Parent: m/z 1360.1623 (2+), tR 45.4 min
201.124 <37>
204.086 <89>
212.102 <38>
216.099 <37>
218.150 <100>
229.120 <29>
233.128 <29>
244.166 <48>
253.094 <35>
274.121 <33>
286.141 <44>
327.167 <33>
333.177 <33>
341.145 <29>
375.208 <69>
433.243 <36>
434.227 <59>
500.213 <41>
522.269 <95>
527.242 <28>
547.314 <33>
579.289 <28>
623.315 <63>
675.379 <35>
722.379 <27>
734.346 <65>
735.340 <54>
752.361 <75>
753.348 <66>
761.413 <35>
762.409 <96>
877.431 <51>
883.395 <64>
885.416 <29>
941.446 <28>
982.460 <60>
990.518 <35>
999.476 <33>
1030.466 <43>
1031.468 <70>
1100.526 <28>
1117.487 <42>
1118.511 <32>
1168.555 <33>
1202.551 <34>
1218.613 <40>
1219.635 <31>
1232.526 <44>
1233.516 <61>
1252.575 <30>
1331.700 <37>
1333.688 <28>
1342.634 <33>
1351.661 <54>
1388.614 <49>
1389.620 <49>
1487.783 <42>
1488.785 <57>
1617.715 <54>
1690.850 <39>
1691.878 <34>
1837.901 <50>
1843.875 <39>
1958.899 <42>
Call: DLGVHTEMFSDGVLDLIDSGALTN(deam)AK
ID confidence: 0.99
Next best: none found
Elemental formula: C117H187N29O43S
Monoisotopic mass: 2718.3058 Da
Error: +1.6 ppm
Bond coverage: 19 of 25
Protein's organism: Trichuris suis
Neutral mass: 2718.310 Da
Order not fixed by the main ion series: D1-L2, V4-H5, G12-V13, D15-L16, G20-A21, A25-K26
Interpreted peaks: {"y2": 218.150, "y3": 333.177, "y4": 434.227, "y5": 547.314, "y7": 675.379, "y8": 762.409, "y9": 877.431, "y10": 990.518, "y12": 1218.613, "y13": 1331.700, "y15": 1487.783, "b2": 229.120, "b3": 286.141, "b5": 522.269, "b6": 623.315, "b7": 752.361, "b8": 883.395, "b9": 1030.466, "b10": 1117.487, "b11": 1232.526, "b13": 1388.614, "b7-18": 734.346, "a2": 201.124, "prec-17^2": 1351.661, "int. SGA": 216.099, "b13 isotope": 1389.620, "y15 isotope": 1488.785}

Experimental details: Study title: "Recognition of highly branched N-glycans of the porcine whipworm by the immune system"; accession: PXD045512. The sample was sourced from Trichuris suis. Enzymatic digestion was performed using trypsin. MS/MS acquired on Q Exactive.